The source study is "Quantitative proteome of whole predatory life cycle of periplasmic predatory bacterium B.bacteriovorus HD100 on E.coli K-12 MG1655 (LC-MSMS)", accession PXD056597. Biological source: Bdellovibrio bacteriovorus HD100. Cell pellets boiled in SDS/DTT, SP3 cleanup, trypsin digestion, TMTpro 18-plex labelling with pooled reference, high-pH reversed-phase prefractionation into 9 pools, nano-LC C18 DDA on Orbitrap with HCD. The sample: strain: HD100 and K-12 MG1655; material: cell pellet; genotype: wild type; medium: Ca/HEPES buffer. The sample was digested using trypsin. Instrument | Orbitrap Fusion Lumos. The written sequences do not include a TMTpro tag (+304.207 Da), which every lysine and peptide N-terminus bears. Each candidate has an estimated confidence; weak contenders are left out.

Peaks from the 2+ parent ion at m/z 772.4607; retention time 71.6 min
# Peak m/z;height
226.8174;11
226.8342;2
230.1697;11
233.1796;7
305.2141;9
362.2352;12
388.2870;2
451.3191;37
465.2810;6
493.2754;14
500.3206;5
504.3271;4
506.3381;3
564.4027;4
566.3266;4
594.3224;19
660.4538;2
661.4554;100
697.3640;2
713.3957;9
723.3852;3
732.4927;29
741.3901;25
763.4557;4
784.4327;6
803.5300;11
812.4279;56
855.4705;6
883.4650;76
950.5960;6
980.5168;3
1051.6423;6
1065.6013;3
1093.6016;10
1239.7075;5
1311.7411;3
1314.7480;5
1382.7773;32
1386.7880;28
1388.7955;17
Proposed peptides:
- GMTFAAPIK (prob. 0.99)
Modified residues: only the fixed ones; Cleavages seen: 8 of 8; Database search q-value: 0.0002; Taxon: Bdellovibrio bacteriovorus; Neutral mass: 1542.907 Da; Residues whose order the peaks leave open: none
Peak annotations: 305.2141: intact tag, 362.2352: b1, 451.3191: y1, 465.2810: a2, 493.2754: b2, 564.4027: y2, 566.3266: a3, 594.3224: b3, 661.4554: y3, 713.3957: a4, 723.3852: b4-18, 732.4927: y4, 741.3901: b4, 763.4557: parent-18^2, 784.4327: a5, 803.5300: y5, 812.4279: b5, 855.4705: a6, 883.4650: b6, 950.5960: y6, 980.5168: b7, 1051.6423: y7, 1065.6013: a8, 1093.6016: b8